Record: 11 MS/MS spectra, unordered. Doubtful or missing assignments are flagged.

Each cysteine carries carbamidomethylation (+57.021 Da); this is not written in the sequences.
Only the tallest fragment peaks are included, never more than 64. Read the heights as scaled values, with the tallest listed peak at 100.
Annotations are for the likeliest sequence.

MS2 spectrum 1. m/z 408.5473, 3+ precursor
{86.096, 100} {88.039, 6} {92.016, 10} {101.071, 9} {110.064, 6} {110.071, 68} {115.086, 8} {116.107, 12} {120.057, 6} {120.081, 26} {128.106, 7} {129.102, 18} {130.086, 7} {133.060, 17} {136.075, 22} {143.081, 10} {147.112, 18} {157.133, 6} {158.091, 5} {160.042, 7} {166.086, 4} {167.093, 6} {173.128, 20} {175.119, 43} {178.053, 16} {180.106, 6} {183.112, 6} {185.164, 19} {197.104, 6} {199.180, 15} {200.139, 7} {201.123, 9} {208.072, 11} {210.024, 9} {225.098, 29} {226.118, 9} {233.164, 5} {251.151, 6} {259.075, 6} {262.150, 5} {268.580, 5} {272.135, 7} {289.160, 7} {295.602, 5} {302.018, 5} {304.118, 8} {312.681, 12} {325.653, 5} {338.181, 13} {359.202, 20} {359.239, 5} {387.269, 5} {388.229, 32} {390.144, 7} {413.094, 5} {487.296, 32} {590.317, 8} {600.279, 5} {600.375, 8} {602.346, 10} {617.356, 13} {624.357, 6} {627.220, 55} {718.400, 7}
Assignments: y1 +R (175.119); y2 +N (289.160); y3 +V (388.229); y4 +V (487.296); y5 +H (624.357); y5(2+) (312.681); b2 +SH (225.098); b3 +L (338.181); b5 +FD (600.279); y1-17 (158.091); y2-17 (272.135); a2 (197.104); int. HL (251.151); Imm-L/I (86.096); Imm-D (88.039); Imm-H (110.071); Imm-F (120.081)
Best hit: SHLFDHVVNR [firm, 99%]
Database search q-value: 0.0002
Cleavage: one end was not made by the enzyme
Order taken from the database: S1-H2, F4-D5

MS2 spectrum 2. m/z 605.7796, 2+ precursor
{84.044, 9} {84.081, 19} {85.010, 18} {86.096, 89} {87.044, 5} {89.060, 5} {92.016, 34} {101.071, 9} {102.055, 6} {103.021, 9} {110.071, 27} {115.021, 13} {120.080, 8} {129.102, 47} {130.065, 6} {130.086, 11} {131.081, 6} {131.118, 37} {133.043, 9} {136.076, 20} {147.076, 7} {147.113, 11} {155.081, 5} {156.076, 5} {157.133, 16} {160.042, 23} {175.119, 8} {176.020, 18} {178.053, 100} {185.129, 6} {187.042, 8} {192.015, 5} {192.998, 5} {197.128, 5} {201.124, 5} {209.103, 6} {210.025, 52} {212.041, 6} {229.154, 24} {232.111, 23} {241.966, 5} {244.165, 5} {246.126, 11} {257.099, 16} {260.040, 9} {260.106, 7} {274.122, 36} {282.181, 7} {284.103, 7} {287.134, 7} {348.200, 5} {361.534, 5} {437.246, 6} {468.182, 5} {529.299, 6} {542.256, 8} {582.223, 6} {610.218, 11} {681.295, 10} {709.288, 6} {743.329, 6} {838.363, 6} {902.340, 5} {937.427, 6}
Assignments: y2 +PL (229.154); y4 +AH (437.246); y8 (838.363); y9 +V (937.427); b2 +IC (274.122); y3-18 (348.200); a2 (246.126); Imm-L/I (86.096); Imm-H (110.071); Imm-C(cam) (133.043)
Best hit: ICVNGDDAHPL [fair, 70%]

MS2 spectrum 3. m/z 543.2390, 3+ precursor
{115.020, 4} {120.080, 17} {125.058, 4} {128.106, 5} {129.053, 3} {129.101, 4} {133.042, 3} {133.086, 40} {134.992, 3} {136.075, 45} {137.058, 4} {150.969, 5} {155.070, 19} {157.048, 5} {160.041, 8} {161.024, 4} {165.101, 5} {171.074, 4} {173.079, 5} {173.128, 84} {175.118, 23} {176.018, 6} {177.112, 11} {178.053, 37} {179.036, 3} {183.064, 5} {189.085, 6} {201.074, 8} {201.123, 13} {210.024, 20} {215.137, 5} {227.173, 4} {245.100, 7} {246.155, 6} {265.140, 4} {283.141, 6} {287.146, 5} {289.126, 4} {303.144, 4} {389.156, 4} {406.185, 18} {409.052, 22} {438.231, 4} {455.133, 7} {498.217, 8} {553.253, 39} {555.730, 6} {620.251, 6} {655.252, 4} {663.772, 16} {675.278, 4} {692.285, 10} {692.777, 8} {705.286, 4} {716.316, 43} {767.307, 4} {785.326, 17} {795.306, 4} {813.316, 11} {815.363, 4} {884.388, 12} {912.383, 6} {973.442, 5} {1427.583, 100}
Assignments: y1 +R (175.118); y2 +A (246.155); y3 +C (406.185); y4 +F (553.253); y5 +Y (716.316); y8 +SAV (973.442); y9(2+) +D[Cation:Na] (555.730); y10(2+) +E (620.251); y11(2+) +S (663.772); y12 +T (1427.583); b2 +SL (201.123); b6 (655.252); b8 +SA (813.316); b9 +V (912.383); y3-17 (389.156); y12-18(2+) (705.286); b8-18 (795.306); a2 (173.128); a8 (785.326); a9 (884.388); int. TS-18 (171.074); int. TS (189.085); int. LT (215.137); int. TSED[Cation:Na] (455.133); Imm-F (120.080); Imm-C(cam) (133.042); Imm-Y (136.075)
Best hit: SLTSEDSAVYFCAR with a sodium ion in place of a proton (+21.982 Da) (unlocalised) [good, 90%]

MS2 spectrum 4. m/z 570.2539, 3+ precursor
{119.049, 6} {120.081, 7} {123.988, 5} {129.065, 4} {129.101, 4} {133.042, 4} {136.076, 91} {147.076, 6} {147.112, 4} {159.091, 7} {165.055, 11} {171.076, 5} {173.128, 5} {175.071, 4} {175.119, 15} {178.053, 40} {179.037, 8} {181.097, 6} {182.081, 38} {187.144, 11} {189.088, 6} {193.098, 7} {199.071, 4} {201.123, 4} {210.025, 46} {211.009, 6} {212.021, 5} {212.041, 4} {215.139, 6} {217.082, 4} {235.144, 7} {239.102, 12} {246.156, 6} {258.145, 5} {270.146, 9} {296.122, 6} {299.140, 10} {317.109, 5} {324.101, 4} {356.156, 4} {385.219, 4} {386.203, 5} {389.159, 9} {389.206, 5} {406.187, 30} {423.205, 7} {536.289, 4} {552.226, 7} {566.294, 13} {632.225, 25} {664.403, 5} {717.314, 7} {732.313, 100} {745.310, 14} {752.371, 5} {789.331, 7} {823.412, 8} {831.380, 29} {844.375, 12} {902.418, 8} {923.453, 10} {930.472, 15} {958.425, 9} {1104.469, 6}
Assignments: y1 +R (175.119); y2 +A (246.156); y3 +C (406.187); y5 +YY (732.313); y6 +V (831.380); y7 +A (902.418); y9 +DS (1104.469); b2 +SS (175.071); b4 +LT (389.206); y3-17 (389.159); y4-17 (552.226); b3-18 (270.146); b8-18 (789.331); a2 (147.076); int. TS-18 (171.076); int. SL-28 (173.128); int. LT-28 (187.144); int. TS (189.088); int. SE-18 (199.071); int. SL (201.123); int. LT (215.139); int. SE (217.082); int. SAV (258.145); int. YC (324.101); Imm-C(cam) (133.042); Imm-Y (136.076)
Best hit: SSLTSEDSAVYYCAR [firm, 99%]
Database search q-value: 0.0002
Cleavage: one end was not made by the enzyme
Order taken from the database: L3-T4, S5-E6, D7-S8

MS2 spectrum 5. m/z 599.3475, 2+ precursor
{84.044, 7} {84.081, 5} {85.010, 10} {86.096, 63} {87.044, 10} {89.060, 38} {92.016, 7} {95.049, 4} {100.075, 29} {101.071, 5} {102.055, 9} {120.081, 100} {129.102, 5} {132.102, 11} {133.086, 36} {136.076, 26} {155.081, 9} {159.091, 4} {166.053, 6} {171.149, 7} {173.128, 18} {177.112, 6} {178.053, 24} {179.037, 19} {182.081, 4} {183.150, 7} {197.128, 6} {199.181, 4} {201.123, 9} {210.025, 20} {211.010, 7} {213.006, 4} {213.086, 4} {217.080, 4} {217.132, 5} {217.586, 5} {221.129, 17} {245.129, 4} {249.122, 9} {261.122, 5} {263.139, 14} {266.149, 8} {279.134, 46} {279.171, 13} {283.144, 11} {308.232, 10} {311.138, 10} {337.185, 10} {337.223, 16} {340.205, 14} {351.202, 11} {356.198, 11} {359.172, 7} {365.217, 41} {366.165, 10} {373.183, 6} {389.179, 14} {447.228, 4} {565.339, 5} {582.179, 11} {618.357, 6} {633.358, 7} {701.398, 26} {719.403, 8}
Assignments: y1 +L (132.102); y2 +F (279.171); y6 (633.358); b2 +TV (201.123); b6 (565.339); b8 +PG (719.403); b8-18 (701.398); a2 (173.128); int. PPA (266.149); int. VPPA (365.217); Imm-L/I (86.096); Imm-F (120.081)
Best hit: TVPPAVPGVTFL [tentative, 60%]

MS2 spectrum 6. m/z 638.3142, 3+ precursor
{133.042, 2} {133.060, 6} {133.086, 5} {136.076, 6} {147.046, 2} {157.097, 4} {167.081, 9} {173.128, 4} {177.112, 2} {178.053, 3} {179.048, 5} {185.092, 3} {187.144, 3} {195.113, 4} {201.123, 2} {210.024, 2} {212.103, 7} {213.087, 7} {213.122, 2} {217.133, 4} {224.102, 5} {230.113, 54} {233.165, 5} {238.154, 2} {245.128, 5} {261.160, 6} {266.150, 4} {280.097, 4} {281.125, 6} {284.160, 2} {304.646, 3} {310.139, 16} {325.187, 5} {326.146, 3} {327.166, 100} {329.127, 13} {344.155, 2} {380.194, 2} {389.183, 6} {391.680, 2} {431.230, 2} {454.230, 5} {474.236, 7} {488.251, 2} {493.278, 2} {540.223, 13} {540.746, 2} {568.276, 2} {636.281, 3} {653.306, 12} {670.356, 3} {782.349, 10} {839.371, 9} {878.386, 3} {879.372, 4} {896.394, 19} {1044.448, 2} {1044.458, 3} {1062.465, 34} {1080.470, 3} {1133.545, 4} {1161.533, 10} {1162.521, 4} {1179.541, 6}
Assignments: y1 +N (133.060); y2 +P (230.113); y3 +P (327.166); y4 +F (474.236); b3 +CPA (329.127); b5 +PN (540.223); b6 +L (653.306); b7 +E (782.349); b8 +G (839.371); b9 +G (896.394); b11 +PS (1080.470); b12 +V (1179.541); y2-18 (212.103); y2-17 (213.087); y3-17 (310.139); b6-17 (636.281); b9-18 (878.386); b9-17 (879.372); b11-18 (1062.465); b12-18 (1161.533); b12-17 (1162.521); a1 (133.042); int. PS-28 (157.097); int. PS-18 (167.081); int. PS (185.092); int. PP (195.113); int. FP-28 (217.133); int. FI-28 (233.165); int. FP (245.128); int. FI (261.160); int. PAP (266.150); int. PSV (284.160); int. PNL (325.187); int. PAPN (380.194); int. PSVF (431.230); int. PNLE (454.230); int. PAPNL (493.278); int. PNLEGG (568.276)
Best hit: CPAPNLEGGPSVFIFPPN [firm, 99%]
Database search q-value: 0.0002
Cleavage: one end was not made by the enzyme
Order taken from the database: C1-A3, P4-N5, P10-S11, F13-I14

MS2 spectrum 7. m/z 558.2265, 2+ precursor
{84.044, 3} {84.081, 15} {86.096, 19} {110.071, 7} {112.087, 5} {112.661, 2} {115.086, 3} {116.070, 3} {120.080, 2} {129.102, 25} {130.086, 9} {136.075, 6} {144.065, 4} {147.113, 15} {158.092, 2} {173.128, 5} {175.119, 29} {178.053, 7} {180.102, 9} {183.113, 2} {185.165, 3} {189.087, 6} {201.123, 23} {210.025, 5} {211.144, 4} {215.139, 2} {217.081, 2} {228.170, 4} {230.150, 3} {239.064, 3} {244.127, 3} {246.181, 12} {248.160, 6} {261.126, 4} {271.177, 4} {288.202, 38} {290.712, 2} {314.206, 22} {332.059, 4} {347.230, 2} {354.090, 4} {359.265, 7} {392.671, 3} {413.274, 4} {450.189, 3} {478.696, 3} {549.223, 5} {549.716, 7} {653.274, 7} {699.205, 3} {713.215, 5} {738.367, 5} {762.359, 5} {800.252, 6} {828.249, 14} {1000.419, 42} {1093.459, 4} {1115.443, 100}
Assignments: y1 +R (175.119); y2 +I (288.202); y6 (762.359); y7(2+) +D[Cation:Na] (450.189); y8 +T (1000.419); b2 +DT (217.081); b3 +D[Cation:Na] (354.090); b6 +SEE (699.205); b7 +E (828.249); y1-17 (158.092); y2-17 (271.177); a2 (189.087); a7 (800.252); precursor-18(2+) (549.223); precursor-17(2+) (549.716); precursor (1115.443); Imm-E-18 (84.044); Imm-L/I (86.096); Imm-R-17 (112.087)
Best hit: DTDSEEEIR plus a sodium ion in place of a proton (+21.982 Da), site not determined [good, 90%]

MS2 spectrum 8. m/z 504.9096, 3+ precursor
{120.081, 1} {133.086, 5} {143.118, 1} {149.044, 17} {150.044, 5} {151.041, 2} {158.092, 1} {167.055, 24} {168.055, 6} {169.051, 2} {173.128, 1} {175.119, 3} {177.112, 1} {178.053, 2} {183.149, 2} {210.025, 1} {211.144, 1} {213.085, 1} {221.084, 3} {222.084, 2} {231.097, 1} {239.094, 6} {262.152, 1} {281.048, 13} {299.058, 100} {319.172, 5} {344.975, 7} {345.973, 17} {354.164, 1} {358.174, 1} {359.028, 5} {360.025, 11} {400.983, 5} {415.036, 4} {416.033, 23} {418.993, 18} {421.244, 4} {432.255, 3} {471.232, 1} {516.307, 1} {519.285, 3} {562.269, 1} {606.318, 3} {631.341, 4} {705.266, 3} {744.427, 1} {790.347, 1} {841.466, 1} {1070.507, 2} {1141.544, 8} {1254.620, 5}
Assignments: y1 +R (175.119); y3 +SG (319.172); y4 +L (432.255); y5 +S (519.285); y6 +S (606.318); y9(2+) +E[Cation:Na]LA (471.232); y10 +E (1070.507); y11 +A (1141.544); y12 +L (1254.620); y1-17 (158.092); y11-18(2+) (562.269); b3-18 (354.164); b6-18 (705.266); a2 (231.097)
Best hit: EELAEELASSLSGR, carrying a sodium ion in place of a proton (+21.982 Da) at an undetermined site [tentative, 40%]

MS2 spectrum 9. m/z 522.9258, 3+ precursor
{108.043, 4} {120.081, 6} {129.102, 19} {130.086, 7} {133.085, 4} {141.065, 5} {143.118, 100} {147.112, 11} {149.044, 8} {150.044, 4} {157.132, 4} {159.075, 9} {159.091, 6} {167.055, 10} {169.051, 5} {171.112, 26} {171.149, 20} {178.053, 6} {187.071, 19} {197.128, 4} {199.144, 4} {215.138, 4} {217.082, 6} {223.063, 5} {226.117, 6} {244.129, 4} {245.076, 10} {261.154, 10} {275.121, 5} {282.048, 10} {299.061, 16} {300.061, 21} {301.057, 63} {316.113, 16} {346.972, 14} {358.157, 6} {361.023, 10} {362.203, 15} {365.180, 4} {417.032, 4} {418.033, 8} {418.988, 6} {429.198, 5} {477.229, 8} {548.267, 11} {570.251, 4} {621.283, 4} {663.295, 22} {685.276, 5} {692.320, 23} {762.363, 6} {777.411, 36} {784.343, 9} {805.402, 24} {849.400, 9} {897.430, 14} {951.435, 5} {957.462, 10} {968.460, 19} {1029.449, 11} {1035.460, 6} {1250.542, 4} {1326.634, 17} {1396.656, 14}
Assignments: y1 +K (147.112); y2 +N (261.154); y3 +T (362.203); y4 +D (477.229); y5 +A (548.267); y6 +D (663.295); y7 +V (762.363); y13 (1396.656); b2 +GL (171.112); b6 (621.283); b7 +A (692.320); b8 +L (805.402); y1-18 (129.102); y1-17 (130.086); y2-17 (244.129); a2 (143.118); a8 (777.411)
Best hit: GLADELALVDADTNK plus a sodium ion in place of a proton (+21.982 Da), site not determined [good, 90%]

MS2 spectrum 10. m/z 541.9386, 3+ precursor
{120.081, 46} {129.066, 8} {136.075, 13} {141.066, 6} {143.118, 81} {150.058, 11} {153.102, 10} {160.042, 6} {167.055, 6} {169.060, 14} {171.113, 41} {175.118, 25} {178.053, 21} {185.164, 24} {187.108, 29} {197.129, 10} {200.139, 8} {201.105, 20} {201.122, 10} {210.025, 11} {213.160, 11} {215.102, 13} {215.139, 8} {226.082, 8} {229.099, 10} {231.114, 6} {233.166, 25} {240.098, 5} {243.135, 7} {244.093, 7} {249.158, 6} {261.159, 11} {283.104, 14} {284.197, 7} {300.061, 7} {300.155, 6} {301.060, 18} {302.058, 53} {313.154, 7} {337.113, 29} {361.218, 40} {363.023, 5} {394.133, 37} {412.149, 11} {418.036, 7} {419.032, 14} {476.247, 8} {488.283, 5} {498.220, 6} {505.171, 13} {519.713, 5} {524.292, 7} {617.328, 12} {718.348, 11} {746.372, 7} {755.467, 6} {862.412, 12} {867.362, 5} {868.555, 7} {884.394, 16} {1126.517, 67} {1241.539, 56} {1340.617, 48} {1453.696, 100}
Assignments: y1 +R (175.118); y3 +SV (361.218); y4 +D[Cation:Na] (498.220); y8 (884.394); y10 +LE (1126.517); y11 +D (1241.539); y12 +V (1340.617); y13 +L (1453.696); b2 +AV (171.113); b3 +L (284.197); y8-17 (867.362); y13-18(2+) (718.348); b2-18 (153.102); a2 (143.118); int. VL-28 (185.164); int. SV (187.108); int. VL (213.160); int. VD (215.102); int. LE-28 (215.139); int. LE (243.135)
Best hit: AVLVDLEPGTMDSVR with a sodium ion in place of a proton (+21.982 Da); the site is not settled [good, 90%]

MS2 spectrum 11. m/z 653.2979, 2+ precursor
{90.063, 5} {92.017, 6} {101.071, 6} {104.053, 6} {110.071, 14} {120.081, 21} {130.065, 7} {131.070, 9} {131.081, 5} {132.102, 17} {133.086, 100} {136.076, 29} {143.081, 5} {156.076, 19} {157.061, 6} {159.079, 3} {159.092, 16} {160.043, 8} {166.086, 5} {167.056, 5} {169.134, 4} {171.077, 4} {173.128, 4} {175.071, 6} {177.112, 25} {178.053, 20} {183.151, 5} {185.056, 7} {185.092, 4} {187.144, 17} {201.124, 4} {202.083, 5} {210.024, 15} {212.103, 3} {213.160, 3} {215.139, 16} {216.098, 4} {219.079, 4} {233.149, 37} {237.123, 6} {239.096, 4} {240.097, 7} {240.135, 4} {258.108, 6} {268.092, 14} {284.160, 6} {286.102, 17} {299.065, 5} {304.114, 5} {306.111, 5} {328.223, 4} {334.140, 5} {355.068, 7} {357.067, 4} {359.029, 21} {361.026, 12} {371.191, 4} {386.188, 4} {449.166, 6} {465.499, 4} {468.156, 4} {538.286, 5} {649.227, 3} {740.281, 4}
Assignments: y1 +L (132.102); y2 +T (233.149); b3 +DST (304.114); y2-18 (215.139); y3-18 (328.223); b2-18 (185.056); b3-18 (286.102); b4-18 (449.166); a2 (175.071); int. SMS (306.111); Imm-M (104.053); Imm-Y (136.076)
Best hit: DSTYSMSSTLTL [fair, 70%]

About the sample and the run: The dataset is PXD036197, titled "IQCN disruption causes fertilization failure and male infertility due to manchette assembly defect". Material from Mus musculus was analysed. Peptides were generated by digestion with trypsin. The instrument was Q Exactive HF. Fragment m/z values are singly charged equivalents where a charge could be assigned, and as recorded otherwise.